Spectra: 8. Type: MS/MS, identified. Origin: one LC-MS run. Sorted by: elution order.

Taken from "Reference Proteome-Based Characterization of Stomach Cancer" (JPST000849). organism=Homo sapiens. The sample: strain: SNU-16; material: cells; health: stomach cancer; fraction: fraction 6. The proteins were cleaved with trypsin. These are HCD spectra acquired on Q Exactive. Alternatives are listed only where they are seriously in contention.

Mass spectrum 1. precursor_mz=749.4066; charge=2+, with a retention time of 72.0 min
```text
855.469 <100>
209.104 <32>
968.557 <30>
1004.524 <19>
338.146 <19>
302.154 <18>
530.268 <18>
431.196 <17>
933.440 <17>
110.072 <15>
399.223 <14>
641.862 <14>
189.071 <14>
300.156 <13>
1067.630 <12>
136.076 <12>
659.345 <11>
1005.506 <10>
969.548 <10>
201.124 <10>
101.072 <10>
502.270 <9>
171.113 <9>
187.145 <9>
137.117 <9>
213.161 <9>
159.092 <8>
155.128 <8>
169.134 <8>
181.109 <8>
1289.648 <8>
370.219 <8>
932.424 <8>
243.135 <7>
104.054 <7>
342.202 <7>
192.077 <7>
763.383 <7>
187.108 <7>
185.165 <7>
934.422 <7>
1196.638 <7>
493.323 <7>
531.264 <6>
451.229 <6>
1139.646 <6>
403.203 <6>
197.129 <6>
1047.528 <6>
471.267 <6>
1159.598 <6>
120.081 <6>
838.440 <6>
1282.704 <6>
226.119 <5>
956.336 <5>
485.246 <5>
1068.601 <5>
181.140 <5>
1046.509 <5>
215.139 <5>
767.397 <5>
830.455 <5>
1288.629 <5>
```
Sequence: MGLEVIPVTSTTNK[Label:13C(6)15N(2)]
Certainty: confident, 99%
Not ruled out: nothing close
Cleavages seen: 9 of 13
Protein: Pre-mRNA 3'-end-processing factor FIP1 (FIP1L1, Q6UN15)
Location: 197-210
Interpreted peaks: 104.054 = Imm-M, 137.117 = y1-H2O, 155.128 = y1, 189.071 = b2, 300.156 = internal GLE, 302.154 = b3, 342.202 = internal LEV, 370.219 = y3, 399.223 = internal GLEV, 403.203 = a4, 431.196 = b4, 471.267 = y4, 502.270 = a5, 530.268 = b5, 659.345 = y6, 838.440 = y8-NH3, 855.469 = y8, 968.557 = y9, 1067.630 = y10

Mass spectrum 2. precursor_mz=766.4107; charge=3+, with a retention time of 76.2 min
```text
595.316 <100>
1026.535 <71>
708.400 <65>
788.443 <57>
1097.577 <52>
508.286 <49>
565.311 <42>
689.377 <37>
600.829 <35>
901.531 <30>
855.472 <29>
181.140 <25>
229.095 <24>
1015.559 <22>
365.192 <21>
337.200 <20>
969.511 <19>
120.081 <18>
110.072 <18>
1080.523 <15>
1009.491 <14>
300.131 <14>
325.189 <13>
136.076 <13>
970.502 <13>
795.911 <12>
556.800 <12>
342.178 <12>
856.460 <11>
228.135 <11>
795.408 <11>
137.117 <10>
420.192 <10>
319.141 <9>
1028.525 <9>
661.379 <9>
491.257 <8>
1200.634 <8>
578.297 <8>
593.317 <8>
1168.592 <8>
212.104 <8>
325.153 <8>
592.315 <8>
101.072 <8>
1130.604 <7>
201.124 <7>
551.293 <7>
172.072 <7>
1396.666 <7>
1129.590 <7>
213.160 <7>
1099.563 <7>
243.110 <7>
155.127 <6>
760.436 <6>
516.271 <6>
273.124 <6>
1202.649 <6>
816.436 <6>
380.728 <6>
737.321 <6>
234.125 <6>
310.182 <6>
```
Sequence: VAGHPNIVINNAAGNFISPTER[Label:13C(6)]
Certainty: confident, 99%
Not ruled out: nothing close
Cleavages seen: 17 of 21
Protein: 2,4-dienoyl-CoA reductase [(3E)-enoyl-CoA-producing], mitochondrial (DECR1, Q16698)
Location: 134-155
Interpreted peaks: 110.072 = Imm-H, 120.081 = Imm-F, 172.072 = internal GN, 181.140 = y1, 201.124 = internal IS, 212.104 = internal PN, 213.160 = internal IV, 228.135 = b3, 229.095 = internal NN, 243.110 = internal AGN, 300.131 = internal NNA, 310.182 = y2, 319.141 = internal GNF, 325.189 = internal PNI, 337.200 = a4, 342.178 = internal INN, 365.192 = b4, 491.257 = y4-NH3, 508.286 = y4, 556.800 = b11-NH3^2+, 565.311 = b11^2+, 578.297 = y5-NH3, 592.315 = b12-NH3^2+, 595.316 = y5, 600.829 = b12^2+, 661.379 = a7, 689.377 = b7, 708.400 = y6, 788.443 = b8, 795.408 = b16^2+, 795.911 = y15-H2O^2+, 855.472 = y7, 901.531 = b9, 969.511 = y8, 1009.491 = y9-NH3, 1015.559 = b10, 1026.535 = y9, 1080.523 = y10-NH3, 1097.577 = y10, 1099.563 = y21^2+, 1129.590 = b11, 1168.592 = y11, 1200.634 = b12, 1396.666 = y13

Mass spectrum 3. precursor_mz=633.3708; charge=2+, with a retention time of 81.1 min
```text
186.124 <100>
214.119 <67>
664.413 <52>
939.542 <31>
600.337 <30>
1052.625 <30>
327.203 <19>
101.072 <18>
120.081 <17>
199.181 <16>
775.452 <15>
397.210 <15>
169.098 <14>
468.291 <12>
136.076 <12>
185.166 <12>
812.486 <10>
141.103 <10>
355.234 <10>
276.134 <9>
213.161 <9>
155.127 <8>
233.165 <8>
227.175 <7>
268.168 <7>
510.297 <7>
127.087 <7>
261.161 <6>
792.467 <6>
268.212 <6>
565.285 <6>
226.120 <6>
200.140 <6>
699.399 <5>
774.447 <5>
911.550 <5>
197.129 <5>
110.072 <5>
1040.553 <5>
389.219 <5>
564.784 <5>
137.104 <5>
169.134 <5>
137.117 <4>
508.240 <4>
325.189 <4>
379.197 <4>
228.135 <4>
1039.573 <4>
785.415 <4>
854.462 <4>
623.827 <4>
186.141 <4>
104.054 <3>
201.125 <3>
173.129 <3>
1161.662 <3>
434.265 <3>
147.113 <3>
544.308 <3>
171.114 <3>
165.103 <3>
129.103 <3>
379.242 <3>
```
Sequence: NVIFQPVAELK[Label:13C(6)15N(2)]
Certainty: confident, 99%
Not ruled out: nothing close
Cleavages seen: 7 of 10
Protein: ATP-dependent 6-phosphofructokinase, platelet type (PFKP, Q01813)
Location: 726-736
Interpreted peaks: 101.072 = Imm-Q, 120.081 = Imm-F, 137.117 = y1-H2O, 155.127 = y1, 169.134 = internal PV-CO, 171.114 = internal VA, 185.166 = internal VI-CO, 186.124 = a2, 197.129 = internal PV, 213.161 = internal VI, 214.119 = b2, 226.120 = internal QP, 233.165 = internal IF-CO, 261.161 = internal IF, 268.168 = internal PVA, 268.212 = y2, 276.134 = internal FQ, 325.189 = internal QPV, 327.203 = b3, 379.242 = y3-H2O, 389.219 = internal IFQ, 397.210 = internal PVAE, 468.291 = y4, 510.297 = internal PVAEL, 664.413 = y6, 775.452 = y7-NH3, 792.467 = y7, 939.542 = y8, 1052.625 = y9

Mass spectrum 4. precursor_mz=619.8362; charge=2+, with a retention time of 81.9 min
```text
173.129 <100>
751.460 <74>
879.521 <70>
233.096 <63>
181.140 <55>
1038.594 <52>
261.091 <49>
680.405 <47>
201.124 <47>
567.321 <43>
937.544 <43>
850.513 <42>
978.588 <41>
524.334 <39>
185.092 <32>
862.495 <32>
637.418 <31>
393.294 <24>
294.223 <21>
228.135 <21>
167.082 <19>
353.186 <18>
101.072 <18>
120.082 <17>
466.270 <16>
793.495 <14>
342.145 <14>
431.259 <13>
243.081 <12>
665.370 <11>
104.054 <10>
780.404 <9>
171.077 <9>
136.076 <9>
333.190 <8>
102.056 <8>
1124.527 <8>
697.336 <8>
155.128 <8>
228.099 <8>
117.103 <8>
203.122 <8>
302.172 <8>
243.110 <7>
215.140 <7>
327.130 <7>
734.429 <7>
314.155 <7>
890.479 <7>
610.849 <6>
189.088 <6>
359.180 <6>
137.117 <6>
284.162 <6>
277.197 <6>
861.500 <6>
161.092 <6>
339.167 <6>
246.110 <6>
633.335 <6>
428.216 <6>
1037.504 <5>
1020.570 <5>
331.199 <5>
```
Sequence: EMVQNLMVLR[Label:13C(6)]
Certainty: probable, 90%
Not ruled out: nothing close
Cleavages seen: 8 of 9
Protein: Glucose-6-phosphate 1-dehydrogenase (G6PD, P11413)
Location: 206-215
Interpreted peaks: 101.072 = Imm-Q, 102.056 = a1, 104.054 = Imm-M, 181.140 = y1, 228.135 = internal VQ, 233.096 = a2, 243.081 = b2-H2O, 243.110 = internal QN, 261.091 = b2, 277.197 = y2-NH3, 294.223 = y2, 342.145 = b3-H2O, 393.294 = y3, 524.334 = y4, 637.418 = y5, 697.336 = b6-H2O, 734.429 = y6-NH3, 751.460 = y6, 862.495 = y7-NH3, 879.521 = y7, 978.588 = y8

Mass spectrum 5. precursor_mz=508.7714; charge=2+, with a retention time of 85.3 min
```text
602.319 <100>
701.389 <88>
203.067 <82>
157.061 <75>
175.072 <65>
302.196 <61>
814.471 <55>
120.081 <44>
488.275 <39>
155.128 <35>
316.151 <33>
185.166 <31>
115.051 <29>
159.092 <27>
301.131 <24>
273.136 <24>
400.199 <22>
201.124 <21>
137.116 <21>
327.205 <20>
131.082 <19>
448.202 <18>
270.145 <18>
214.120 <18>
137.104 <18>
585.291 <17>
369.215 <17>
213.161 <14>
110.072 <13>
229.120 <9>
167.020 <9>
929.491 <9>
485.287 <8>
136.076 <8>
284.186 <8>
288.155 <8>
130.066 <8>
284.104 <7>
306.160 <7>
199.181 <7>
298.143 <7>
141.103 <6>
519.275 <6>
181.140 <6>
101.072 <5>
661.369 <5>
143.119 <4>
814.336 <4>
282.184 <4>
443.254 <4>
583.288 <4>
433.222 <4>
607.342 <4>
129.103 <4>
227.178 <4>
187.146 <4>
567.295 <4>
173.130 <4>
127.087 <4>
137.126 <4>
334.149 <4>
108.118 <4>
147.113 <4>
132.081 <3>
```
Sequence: SDLVNWFK[Label:13C(6)15N(2)]
Certainty: confident, 99%
Not ruled out: nothing close
Cleavages seen: 7 of 7
Protein: Nardilysin (NRDC, O43847)
Location: 1066-1073
Interpreted peaks: 120.081 = Imm-F, 137.116 = y1-H2O, 155.128 = y1, 159.092 = Imm-W, 175.072 = a2, 185.166 = internal LV-CO, 201.124 = internal DL-CO, 203.067 = b2, 213.161 = internal LV, 214.120 = internal VN, 229.120 = internal DL, 273.136 = internal NW-CO, 284.186 = y2-H2O, 288.155 = a3, 298.143 = b3-H2O, 301.131 = internal NW, 302.196 = y2, 316.151 = b3, 327.205 = internal LVN, 400.199 = internal VNW, 448.202 = internal NWF, 488.275 = y3, 585.291 = y4-NH3, 602.319 = y4, 701.389 = y5, 814.471 = y6, 929.491 = y7

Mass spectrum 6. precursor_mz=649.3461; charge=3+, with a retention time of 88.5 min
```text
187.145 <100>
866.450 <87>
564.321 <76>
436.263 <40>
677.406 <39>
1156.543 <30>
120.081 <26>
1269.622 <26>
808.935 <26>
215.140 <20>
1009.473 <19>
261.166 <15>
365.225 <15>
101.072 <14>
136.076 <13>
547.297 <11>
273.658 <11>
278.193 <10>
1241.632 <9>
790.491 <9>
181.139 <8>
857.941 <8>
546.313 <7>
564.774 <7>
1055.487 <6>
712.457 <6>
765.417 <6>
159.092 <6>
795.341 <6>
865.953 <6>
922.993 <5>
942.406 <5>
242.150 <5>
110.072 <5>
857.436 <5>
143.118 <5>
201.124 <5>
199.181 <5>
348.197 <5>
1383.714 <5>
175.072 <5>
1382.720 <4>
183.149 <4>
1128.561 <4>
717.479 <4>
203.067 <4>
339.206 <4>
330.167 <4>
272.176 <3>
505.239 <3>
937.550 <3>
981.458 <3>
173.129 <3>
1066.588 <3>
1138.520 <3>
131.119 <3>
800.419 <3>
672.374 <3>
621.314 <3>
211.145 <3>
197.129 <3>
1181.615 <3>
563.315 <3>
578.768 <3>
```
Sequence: TLDSWR[Label:13C(6)]DEFLIQASPR[Label:13C(6)]
Certainty: confident, 99%
Not ruled out: nothing close
Cleavages seen: 13 of 15
Protein: Ras-related protein Rab-7a (RAB7A, P51149)
Location: 98-113
Interpreted peaks: 101.072 = Imm-Q, 120.081 = Imm-F, 159.092 = Imm-W, 175.072 = internal DS-CO, 181.139 = y1, 187.145 = a2, 197.129 = b2-H2O, 203.067 = internal DS, 215.140 = b2, 242.150 = internal IQ, 261.166 = y2-NH3, 273.658 = y5-H2O^2+, 278.193 = y2, 330.167 = b3, 339.206 = y6^2+, 348.197 = y3-NH3, 365.225 = y3, 436.263 = y4, 505.239 = b8^2+, 546.313 = y5-H2O, 547.297 = y5-NH3, 564.321 = y5, 578.768 = b9^2+, 672.374 = y11^2+, 677.406 = y6, 765.417 = y12^2+, 790.491 = y7, 800.419 = y13-NH3^2+, 808.935 = y13^2+, 857.436 = y14-H2O^2+, 857.941 = y14-NH3^2+, 866.450 = y14^2+, 922.993 = y15^2+, 937.550 = y8, 1009.473 = b8, 1138.520 = b9-H2O, 1156.543 = b9, 1241.632 = a10, 1269.622 = b10, 1382.720 = b11, 1383.714 = b11 iso1

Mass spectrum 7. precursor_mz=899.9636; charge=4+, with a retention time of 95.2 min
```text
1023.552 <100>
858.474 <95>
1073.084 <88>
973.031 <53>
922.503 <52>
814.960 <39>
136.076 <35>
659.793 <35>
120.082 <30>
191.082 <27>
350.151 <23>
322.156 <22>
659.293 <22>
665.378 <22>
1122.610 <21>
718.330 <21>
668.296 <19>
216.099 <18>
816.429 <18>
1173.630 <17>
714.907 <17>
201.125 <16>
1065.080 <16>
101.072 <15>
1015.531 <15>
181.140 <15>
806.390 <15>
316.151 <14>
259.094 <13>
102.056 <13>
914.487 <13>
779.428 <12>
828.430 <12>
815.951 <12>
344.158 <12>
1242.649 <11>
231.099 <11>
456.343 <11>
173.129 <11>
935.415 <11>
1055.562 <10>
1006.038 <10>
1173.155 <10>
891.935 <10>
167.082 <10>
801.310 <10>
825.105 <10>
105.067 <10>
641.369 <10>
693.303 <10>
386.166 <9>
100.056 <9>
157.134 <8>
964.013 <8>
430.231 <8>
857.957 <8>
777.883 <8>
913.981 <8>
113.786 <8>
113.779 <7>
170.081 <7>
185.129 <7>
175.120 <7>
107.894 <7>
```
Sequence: YWSQQIEESTTVVTTQSAEVGAAETTLTELR[Label:13C(6)]R[Label:13C(6)]
Certainty: confident, 99%
Not ruled out: nothing close
Cleavages seen: 17 of 31
Protein: Keratin, type I cytoskeletal 18 (KRT18, P05783)
Location: 270-301
Interpreted peaks: 101.072 = Imm-Q, 102.056 = Imm-E, 136.076 = Imm-Y, 173.129 = internal TV-CO, 181.140 = y1, 201.125 = internal TV, 216.099 = internal SQ, 231.099 = internal ET, 259.094 = internal EE, 322.156 = a2, 344.158 = internal SQQ, 350.151 = b2, 430.231 = internal VTTQ, 456.343 = y3, 665.378 = y12^2+, 693.303 = b5, 714.907 = y13^2+, 779.428 = y14^2+, 806.390 = b6, 814.960 = y15^2+, 858.474 = y16^2+, 913.981 = y17-NH3^2+, 914.487 = y17-NH3^2+ iso1, 922.503 = y17^2+, 935.415 = b7, 964.013 = y18-H2O^2+, 973.031 = y18^2+, 1023.552 = y19^2+, 1073.084 = y20^2+, 1122.610 = y21^2+, 1173.155 = y22^2+

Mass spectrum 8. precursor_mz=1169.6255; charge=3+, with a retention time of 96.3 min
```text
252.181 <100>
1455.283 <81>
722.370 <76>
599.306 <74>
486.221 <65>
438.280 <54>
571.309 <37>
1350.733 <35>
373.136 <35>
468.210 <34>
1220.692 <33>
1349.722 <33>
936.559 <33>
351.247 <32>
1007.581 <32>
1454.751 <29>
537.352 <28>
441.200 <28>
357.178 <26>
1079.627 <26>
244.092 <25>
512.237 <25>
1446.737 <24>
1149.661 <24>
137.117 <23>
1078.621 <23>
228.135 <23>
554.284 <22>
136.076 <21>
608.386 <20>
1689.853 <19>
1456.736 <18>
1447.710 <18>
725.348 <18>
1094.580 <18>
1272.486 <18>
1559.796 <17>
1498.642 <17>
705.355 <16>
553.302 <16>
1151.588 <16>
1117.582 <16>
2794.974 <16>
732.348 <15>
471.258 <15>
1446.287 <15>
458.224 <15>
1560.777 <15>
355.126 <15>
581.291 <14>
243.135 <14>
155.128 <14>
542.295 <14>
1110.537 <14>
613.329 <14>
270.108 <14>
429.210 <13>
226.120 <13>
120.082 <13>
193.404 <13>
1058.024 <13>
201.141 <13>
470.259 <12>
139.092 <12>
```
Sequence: GGEELLPPESTPIPANLSQNLEAAAATQVAVSVPK[Label:13C(6)15N(2)]
Certainty: probable, 90%
Not ruled out: nothing close
Cleavages seen: 16 of 34
Protein: Eukaryotic translation initiation factor 4 gamma 1 (EIF4G1, Q04637)
Location: 479-513
Interpreted peaks: 137.117 = y1-H2O, 155.128 = y1, 228.135 = internal NL, 243.135 = internal EL, 244.092 = b3, 252.181 = y2, 351.247 = y3, 355.126 = b4-H2O, 357.178 = internal NLE, 373.136 = b4, 438.280 = y4, 458.224 = a5, 468.210 = b5-H2O, 486.221 = b5, 512.237 = internal PPEST, 537.352 = y5, 571.309 = a6, 581.291 = b6-H2O, 599.306 = b6, 608.386 = y6, 936.559 = y9, 1007.581 = y10, 1078.621 = y11, 1079.627 = y11 iso1, 1110.537 = b11, 1149.661 = y12, 1220.692 = y13, 1446.287 = y29-NH3^2+, 1454.751 = y29^2+